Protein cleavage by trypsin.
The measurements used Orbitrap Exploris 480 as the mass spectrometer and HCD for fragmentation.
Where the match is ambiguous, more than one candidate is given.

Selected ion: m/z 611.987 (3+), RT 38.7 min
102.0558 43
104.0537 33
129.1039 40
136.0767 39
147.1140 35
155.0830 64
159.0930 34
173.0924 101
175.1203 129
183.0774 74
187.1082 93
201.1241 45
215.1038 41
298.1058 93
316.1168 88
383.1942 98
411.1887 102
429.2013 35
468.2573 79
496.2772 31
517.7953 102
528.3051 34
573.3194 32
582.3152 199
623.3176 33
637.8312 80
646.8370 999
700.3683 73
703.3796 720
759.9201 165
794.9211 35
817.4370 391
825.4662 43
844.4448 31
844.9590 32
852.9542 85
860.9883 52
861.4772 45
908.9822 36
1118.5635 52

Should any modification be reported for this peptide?
No.

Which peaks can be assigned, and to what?
175.1203	y(1)+
623.3176	y(5)+
468.2573	y(8)++
517.7953	y(9)++
582.3152	y(10)++
646.8370	y(11)++
703.3796	y(12)++
759.9201	y(13)++
817.4370	y(14)++
852.9542	y(15)++
316.1168	b(3)+
429.2013	b(4)+
637.8312	y(11)-H2O++
844.4448	y(15)-NH3++
183.0774	b(2)-H2O+
298.1058	b(3)-H2O+
411.1887	b(4)-H2O+
102.0558	a(1)+
173.0924	a(2)+
136.0767	imm(Y)

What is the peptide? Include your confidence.
EADLIEEVGRVYGLDR (0.99)

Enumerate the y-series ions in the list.
y1, y5, y8, y9, y10, y11, y12, y13, y14 and y15.

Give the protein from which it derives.
Phenylalanine--tRNA ligase beta subunit (pheT, A0A4V0YR52, Solidesulfovibrio carbinolicus), residues 462 to 477.

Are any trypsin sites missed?
After R10; 1 in total.